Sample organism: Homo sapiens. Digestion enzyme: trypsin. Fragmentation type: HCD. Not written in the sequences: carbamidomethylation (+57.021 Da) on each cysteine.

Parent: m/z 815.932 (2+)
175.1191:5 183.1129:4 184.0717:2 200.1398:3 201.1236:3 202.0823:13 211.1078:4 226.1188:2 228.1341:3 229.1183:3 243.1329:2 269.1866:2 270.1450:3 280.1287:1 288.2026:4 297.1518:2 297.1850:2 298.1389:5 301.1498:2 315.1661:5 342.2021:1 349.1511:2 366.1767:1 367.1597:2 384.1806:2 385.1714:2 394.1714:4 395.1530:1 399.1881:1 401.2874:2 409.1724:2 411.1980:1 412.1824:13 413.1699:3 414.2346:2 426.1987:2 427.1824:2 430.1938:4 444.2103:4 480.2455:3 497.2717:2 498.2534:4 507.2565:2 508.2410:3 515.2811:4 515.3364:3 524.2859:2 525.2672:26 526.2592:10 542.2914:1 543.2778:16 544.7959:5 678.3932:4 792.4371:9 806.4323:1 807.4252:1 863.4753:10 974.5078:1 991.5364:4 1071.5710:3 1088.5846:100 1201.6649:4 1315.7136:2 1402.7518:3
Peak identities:
y1	175.1191
y2	288.2026
y3	401.2874
y5	678.3932
y6	792.4371
y7	863.4753
y8	991.5364
y9	1088.5846
y9++	544.7959
y10	1201.6649
y11	1315.7136
y12	1402.7518
b2	229.1183
b4	430.1938
b5	543.2778
y8-NH3	974.5078
b2-H2O	211.1078
b3-H2O	298.1389
b4-H2O	412.1824
b4-NH3	413.1699
b5-H2O	525.2672
a2	201.1236
a5	515.2811
p-NH3++	807.4252
int SN-H2O	184.0717
int NL-CO	200.1398
int SN	202.0823
int PQ	226.1188
int NL	228.1341
int VSN	301.1498
int SNL	315.1661
int ANY	349.1511
int PQAN	411.1980
int VSNL	414.2346
Peptide matches:
  Q(deam)VSNLPQANYNLLR (confidence 90%)
  QVSN(deam)LPQANYNLLR (confidence 10%)
These differ only in where the modification sits.
Share of listed intensity explained: 78% | Backbone bonds with an ion: 11 of 13 | Taxon: Homo sapiens | Neutral mass: 1629.849 Da